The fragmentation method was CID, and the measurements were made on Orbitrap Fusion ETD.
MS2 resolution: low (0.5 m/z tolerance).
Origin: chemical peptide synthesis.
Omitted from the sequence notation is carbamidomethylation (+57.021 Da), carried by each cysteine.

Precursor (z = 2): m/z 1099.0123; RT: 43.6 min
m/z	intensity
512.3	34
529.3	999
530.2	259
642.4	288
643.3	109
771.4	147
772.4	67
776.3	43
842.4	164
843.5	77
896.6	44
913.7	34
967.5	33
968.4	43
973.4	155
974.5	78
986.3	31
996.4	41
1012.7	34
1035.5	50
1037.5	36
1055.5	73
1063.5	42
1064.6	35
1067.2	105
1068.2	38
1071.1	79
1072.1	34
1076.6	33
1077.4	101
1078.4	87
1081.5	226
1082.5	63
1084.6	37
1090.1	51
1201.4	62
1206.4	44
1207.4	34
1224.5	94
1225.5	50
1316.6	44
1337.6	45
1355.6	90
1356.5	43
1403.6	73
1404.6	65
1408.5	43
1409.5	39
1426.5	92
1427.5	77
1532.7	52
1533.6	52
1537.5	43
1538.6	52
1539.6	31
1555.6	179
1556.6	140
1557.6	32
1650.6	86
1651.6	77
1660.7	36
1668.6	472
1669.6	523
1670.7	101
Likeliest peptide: EYLMQESDVEMAEIPASVR
Confidence in the match: 99%
Could also be: none in contention
Mods: none | Monoisotopic mass: 2196.0079 Da | Mass error: +1.0 ppm | Matched intensity: 78% | Precursor neutral mass: 2196.010 Da
Labelled peaks: {"529.3": "y5", "1669.6": "b14 isotope", "1668.6": "b14", "642.4": "y6", "530.2": "y5 isotope", "1555.6": "b13", "842.4": "y8", "973.4": "y9", "771.4": "y7", "1556.6": "b13 isotope", "643.3": "y6 isotope", "1077.4": "b9-H2O", "1224.5": "b10", "1426.5": "b12", "1355.6": "b11", "1650.6": "b14-H2O", "974.5": "y9 isotope", "843.5": "y8 isotope", "1427.5": "b12 isotope", "1403.6": "y13", "772.4": "y7 isotope", "1404.6": "y13 isotope", "1538.6": "b13-NH3", "1533.6": "y14 isotope", "1532.7": "y14", "1090.1": "p-H2O++", "1225.5": "b10 isotope", "1337.6": "b11-H2O", "1206.4": "b10-H2O", "1316.6": "y12", "1537.5": "b13-H2O", "776.3": "b6-H2O", "1356.5": "b11 isotope", "968.4": "a8", "1408.5": "b12-H2O", "996.4": "b8", "1660.7": "y15", "512.3": "y5-NH3", "1539.6": "b13-NH3 isotope"}